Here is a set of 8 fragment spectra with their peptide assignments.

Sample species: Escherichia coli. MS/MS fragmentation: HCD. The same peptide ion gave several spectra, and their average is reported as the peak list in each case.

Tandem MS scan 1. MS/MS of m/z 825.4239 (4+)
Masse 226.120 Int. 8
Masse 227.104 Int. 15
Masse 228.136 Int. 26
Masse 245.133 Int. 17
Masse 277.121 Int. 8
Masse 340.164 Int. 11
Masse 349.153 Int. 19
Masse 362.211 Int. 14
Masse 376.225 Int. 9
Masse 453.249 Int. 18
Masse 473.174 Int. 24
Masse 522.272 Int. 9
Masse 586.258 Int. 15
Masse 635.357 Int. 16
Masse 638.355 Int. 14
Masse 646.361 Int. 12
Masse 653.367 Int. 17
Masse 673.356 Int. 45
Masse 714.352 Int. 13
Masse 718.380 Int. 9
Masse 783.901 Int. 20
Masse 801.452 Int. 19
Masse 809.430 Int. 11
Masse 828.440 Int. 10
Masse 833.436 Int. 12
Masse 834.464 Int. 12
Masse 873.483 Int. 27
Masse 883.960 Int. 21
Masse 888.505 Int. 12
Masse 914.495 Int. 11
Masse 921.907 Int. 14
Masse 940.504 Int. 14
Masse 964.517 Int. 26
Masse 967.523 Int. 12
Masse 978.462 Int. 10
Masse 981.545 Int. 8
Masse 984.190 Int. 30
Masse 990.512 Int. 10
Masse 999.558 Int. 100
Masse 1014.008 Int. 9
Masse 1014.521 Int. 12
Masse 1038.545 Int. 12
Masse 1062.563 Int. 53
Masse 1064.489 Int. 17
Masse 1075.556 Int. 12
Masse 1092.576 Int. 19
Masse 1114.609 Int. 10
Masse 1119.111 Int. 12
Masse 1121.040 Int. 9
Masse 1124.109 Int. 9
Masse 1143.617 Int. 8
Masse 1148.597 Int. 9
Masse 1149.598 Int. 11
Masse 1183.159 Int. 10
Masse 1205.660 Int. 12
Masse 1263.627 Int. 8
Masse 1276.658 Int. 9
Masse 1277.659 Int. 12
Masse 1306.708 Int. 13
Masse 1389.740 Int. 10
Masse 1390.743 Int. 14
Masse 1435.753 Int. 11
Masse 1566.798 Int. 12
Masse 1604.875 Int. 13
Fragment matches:
1062.563,y19(2+)
673.356,y7
984.190,y26(3+)
964.517,y9
473.174,int PEMD
883.960,y16(2+)
783.901,y14(2+)
349.153,b3
801.452,y8
1092.576,y10
586.258,int PEMDI
940.504,y17(2+)
362.211,int FLT
714.352,int PEMDIK
1306.708,y12
1119.111,y20(2+)
1566.798,y14
1075.556,y10-NH3
1038.545,y27(3+)
833.436,y15(2+)
1205.660,y11
1435.753,y13
1183.159,y21(2+)
718.380,y13(2+)
376.225,y4
Sequences that fit:
1. GQYPEMDIKIPFLTVMETLQYKPAESAAK (prob. 99%)
Chemical formula: C150H236N34O45S2

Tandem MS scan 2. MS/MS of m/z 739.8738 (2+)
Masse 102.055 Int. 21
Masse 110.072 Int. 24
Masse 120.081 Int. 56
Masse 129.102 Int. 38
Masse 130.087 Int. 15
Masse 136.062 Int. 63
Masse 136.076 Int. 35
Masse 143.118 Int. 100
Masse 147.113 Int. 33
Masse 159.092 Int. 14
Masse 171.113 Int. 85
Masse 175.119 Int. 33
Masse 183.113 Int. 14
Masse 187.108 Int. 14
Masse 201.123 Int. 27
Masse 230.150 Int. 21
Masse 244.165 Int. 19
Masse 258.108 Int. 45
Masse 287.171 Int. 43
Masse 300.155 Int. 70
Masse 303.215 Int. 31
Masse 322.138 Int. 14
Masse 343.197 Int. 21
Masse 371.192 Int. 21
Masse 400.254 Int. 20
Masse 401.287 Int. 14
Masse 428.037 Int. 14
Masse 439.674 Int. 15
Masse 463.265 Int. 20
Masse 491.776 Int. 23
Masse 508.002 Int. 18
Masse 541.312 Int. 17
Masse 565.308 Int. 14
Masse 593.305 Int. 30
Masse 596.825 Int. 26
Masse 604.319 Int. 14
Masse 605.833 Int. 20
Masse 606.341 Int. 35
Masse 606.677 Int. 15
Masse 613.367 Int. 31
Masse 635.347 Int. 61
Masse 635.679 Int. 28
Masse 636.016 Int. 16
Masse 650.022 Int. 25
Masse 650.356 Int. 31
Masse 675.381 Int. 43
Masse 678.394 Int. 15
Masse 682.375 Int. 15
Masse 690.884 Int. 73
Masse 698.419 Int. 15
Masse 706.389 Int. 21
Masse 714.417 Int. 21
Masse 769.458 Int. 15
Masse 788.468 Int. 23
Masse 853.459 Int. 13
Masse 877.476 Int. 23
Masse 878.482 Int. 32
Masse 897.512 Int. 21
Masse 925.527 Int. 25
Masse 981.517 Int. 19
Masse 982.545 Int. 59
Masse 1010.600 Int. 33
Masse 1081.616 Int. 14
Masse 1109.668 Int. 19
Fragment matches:
143.118,a2
171.113,b2
690.884,parent-H3PO4(2+)
300.155,b3
982.545,y9-H3PO4
120.081,immonium F
675.381,y6-H3PO4
287.171,y3-H3PO4
129.102,y1-H2O
147.113,y1
593.305,b6
925.527,y8-H3PO4
110.072,immonium H
788.468,y7-H3PO4
491.776,y9-H3PO4(2+)
230.150,y2-H3PO4
706.389,b7
102.055,immonium E
463.265,y8-H3PO4(2+)
605.833,y11-H3PO4(2+)
400.254,y4-H3PO4
981.517,b9
541.312,y10-H3PO4(2+)
678.394,a7
130.087,y1-NH3
565.308,a6
1081.616,y10-H3PO4
853.459,b8
Sequences that fit:
1. GIEVGHIFQLGT[+79.9663]K (prob. 99%)
Chemical formula: C64H104N17O21P
Organism: Escherichia coli

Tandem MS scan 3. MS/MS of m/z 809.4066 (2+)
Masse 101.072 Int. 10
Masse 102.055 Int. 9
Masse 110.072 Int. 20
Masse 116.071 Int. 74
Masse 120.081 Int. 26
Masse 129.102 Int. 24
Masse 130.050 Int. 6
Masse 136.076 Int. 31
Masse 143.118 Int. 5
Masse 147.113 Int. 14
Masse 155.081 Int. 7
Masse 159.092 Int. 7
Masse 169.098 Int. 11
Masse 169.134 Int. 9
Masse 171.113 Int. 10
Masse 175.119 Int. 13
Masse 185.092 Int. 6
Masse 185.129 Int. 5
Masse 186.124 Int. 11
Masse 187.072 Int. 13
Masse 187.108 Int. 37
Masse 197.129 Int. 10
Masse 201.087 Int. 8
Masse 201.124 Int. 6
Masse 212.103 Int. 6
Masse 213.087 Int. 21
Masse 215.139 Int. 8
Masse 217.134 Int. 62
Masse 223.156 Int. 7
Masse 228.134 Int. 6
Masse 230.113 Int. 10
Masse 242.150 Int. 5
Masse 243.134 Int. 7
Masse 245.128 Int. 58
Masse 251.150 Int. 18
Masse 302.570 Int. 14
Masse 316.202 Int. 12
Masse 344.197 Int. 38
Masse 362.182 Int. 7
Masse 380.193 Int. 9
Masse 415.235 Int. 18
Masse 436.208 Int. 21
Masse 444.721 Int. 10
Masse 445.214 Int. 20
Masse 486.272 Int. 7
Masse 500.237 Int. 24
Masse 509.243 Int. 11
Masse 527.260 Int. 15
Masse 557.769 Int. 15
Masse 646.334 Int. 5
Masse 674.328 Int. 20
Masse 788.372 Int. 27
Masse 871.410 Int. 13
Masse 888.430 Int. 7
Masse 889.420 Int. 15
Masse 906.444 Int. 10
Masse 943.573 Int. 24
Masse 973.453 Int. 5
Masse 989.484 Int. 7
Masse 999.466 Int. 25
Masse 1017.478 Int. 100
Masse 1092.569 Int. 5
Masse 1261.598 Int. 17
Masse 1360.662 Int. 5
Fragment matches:
1017.478,b8
116.071,y1
217.134,int PF-CO
245.128,int PF
344.197,int PFV
187.108,y2
788.372,b6
120.081,immonium F
999.466,b8-H2O
500.237,b8-H2O(2+)
436.208,b7-H2O(2+)
445.214,b7(2+)
674.328,b5
110.072,immonium H
415.235,int PFVA
251.150,b2
1261.598,b10
889.420,b7
527.260,b4
557.769,b9(2+)
871.410,b7-H2O
509.243,b8(2+)
169.098,y2-H2O
101.072,immonium Q
230.113,int TQ
171.113,int VA
102.055,immonium E
380.193,b3
215.139,int LE-CO
486.272,int PFVAA
362.182,b3-H2O
223.156,a2
243.134,int LE
989.484,a8
212.103,int TQ-H2O
143.118,int VA-CO
242.150,int VAA
1360.662,b11
646.334,a5
Sequences that fit:
1. HLEFFNTQPFVAAP (prob. 99%)
Chemical formula: C78H108N18O20
Organism: Escherichia coli

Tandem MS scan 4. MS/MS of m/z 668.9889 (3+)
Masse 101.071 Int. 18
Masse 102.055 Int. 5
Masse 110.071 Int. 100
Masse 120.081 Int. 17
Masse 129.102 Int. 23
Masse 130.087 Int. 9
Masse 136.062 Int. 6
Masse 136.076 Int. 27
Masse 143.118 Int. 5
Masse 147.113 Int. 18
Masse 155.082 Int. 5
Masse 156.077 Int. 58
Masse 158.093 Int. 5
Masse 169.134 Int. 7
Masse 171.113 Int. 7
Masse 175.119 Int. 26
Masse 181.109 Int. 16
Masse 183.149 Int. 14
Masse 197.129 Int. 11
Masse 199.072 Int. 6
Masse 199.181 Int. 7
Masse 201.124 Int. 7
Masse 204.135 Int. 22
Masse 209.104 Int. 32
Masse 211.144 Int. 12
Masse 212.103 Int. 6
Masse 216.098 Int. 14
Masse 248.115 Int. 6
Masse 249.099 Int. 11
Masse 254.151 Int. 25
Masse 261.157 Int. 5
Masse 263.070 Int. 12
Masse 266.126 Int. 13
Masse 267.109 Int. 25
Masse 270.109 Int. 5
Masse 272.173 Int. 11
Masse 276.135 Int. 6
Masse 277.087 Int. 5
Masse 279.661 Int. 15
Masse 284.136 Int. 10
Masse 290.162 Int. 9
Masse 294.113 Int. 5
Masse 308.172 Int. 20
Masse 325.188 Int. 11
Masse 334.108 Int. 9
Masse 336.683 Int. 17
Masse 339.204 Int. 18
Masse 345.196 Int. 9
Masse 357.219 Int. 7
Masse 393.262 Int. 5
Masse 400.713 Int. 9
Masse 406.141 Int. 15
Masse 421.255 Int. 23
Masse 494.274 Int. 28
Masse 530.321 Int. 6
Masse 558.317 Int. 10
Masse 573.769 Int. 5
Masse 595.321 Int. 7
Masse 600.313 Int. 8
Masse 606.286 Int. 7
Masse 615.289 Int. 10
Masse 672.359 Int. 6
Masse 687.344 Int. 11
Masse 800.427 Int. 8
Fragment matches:
110.071,immonium H
156.077,y1
209.104,b2
494.274,y4
136.076,immonium Y
267.109,y2-NH3
421.255,b4
308.172,b3
339.204,int PLQ
101.071,immonium Q
336.683,b6(2+)
181.109,a2
279.661,b5(2+)
216.098,int QS
183.149,int PL-CO
266.126,y2-H2O
211.144,int PL
558.317,b5
284.136,y2
615.289,b12-H2O(2+)
400.713,b7(2+)
290.162,b3-H2O
171.113,int AV
595.321,y5
530.321,a5
672.359,b6
143.118,int AV-CO
393.262,a4
573.769,b11(2+)
Sequences that fit:
1. HAVIHNQSN[+0.9840]GSTYTPLQH (prob. 99%)
Chemical formula: C86H129N27O29
Organism: Escherichia coli

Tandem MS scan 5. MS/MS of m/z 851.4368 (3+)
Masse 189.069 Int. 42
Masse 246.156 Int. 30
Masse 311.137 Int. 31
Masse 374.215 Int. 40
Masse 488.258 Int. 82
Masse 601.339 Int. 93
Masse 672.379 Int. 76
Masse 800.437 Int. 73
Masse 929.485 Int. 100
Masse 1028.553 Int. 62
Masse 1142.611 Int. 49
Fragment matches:
929.485,y9
601.339,y6
488.258,y5
672.379,y7
800.437,y8
1028.553,y10
189.069,b2
374.215,y4
246.156,y2
Sequences that fit:
1. GMATIMLSVHDSPALVEQALNAGAR (prob. 90%)
Chemical formula: C108H182N32O35S2
Organism: Escherichia coli

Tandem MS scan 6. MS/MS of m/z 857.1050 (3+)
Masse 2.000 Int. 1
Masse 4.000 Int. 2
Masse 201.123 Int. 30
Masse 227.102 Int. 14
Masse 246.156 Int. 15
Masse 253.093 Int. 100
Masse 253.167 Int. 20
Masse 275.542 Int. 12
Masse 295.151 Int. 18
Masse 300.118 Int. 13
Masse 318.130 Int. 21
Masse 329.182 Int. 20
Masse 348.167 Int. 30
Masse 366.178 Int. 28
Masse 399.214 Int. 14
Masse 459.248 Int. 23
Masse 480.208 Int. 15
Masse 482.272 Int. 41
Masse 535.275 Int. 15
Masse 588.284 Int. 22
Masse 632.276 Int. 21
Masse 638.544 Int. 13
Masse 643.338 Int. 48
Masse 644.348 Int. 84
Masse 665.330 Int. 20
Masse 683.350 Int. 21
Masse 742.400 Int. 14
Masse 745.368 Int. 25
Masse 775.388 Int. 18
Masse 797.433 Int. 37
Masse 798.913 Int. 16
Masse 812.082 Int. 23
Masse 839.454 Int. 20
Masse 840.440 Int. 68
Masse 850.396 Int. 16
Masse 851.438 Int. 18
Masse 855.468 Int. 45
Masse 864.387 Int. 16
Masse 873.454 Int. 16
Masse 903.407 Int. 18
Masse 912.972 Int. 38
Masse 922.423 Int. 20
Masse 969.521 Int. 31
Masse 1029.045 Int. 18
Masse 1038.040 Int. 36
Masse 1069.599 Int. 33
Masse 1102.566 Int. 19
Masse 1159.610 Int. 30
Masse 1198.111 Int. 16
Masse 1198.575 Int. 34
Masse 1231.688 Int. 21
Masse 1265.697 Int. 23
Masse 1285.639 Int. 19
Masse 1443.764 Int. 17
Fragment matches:
253.093,b2
855.468,y14(2+)
912.972,y15(2+)
1038.040,y17(2+)
969.521,y16(2+)
348.167,b3-H2O
366.178,b3
745.368,b6
632.276,b5
1102.566,y18(2+)
1029.045,y17-H2O(2+)
851.438,parent-NH3(3+)
1198.111,b20(2+)
798.913,y13(2+)
Sequences that fit:
1. HDIEHIDLNAPEEEIRQLLER (prob. 90%)
Chemical formula: C110H177N33O38
Organism: Escherichia coli

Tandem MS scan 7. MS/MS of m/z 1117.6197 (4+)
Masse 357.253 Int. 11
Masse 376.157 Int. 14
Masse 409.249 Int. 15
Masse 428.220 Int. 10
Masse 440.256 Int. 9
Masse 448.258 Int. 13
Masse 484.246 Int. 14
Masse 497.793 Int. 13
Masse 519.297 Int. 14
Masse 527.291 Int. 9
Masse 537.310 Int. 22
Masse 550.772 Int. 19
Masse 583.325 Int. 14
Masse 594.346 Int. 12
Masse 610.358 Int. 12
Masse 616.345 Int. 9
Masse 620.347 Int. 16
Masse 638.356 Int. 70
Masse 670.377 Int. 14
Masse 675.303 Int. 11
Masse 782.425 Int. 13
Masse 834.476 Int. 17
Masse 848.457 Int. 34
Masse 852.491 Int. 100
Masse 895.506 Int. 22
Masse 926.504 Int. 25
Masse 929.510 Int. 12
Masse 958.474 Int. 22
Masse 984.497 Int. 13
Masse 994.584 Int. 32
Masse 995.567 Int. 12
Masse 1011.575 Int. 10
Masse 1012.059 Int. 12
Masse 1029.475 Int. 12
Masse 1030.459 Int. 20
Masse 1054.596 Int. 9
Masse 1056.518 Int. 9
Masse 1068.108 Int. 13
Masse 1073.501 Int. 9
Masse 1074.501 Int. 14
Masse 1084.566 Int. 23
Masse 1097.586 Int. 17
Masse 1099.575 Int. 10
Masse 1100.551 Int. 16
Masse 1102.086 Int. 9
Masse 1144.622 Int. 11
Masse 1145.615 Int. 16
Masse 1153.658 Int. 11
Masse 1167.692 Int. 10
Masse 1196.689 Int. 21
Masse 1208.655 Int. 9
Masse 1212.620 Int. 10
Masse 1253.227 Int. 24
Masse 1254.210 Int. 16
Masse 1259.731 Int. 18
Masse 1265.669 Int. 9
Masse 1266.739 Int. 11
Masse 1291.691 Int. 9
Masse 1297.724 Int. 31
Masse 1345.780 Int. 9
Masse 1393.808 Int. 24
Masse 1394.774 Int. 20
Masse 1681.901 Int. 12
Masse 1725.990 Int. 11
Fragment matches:
994.584,b9
926.504,y9
1393.808,y27(2+)
1253.227,y24(2+)
895.506,b8
1196.689,y23(2+)
670.377,y6
519.297,y10-NH3(2+)
1068.108,y20(2+)
448.258,b8(2+)
497.793,b9(2+)
782.425,b7
1681.901,b15
1266.739,y12
357.253,y3
1144.622,y22-NH3(2+)
1011.575,y19(2+)
1167.692,y11
1054.596,y10
Sequences that fit:
1. HFPSLSIIVLTMNNNPAILSAVLDLDIEGIVLKQGAPTDLPK (prob. 90%)
Chemical formula: C203H336N50O60S
Organism: Escherichia coli

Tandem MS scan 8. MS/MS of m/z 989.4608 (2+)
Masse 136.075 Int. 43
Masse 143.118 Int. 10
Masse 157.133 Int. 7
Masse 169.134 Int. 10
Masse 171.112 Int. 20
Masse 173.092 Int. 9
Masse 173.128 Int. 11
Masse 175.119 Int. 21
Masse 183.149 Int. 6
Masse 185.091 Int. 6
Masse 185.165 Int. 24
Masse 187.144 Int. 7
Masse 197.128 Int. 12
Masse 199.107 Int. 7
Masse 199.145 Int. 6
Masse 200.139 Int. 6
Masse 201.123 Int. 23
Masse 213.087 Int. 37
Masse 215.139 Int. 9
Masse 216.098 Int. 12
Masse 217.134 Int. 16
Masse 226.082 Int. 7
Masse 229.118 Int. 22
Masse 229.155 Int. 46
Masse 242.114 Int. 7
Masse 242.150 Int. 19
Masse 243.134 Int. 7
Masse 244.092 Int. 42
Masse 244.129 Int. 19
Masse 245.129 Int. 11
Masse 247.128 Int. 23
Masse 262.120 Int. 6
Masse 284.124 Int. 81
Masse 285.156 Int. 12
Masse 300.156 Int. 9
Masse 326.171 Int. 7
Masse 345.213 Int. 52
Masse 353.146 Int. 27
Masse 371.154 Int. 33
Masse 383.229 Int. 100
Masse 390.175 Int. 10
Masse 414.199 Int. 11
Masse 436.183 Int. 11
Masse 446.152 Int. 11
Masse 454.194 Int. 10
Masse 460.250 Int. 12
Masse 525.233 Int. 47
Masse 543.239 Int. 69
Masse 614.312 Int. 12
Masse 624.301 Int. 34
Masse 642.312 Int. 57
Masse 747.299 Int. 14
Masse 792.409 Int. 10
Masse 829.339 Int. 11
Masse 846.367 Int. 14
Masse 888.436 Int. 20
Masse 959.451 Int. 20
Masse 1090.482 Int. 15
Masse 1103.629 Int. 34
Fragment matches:
247.128,y2
229.118,y2-H2O
959.451,b9
171.112,b2
888.436,y9
1090.482,b10
846.367,b8
747.299,b7
285.156,b3
829.339,b8-NH3
414.199,b4
143.118,a2
Sequences that fit:
1. GINESDMVLMPDASTAVID (prob. 90%)
Chemical formula: C82H136N20O32S2
Organism: Escherichia coli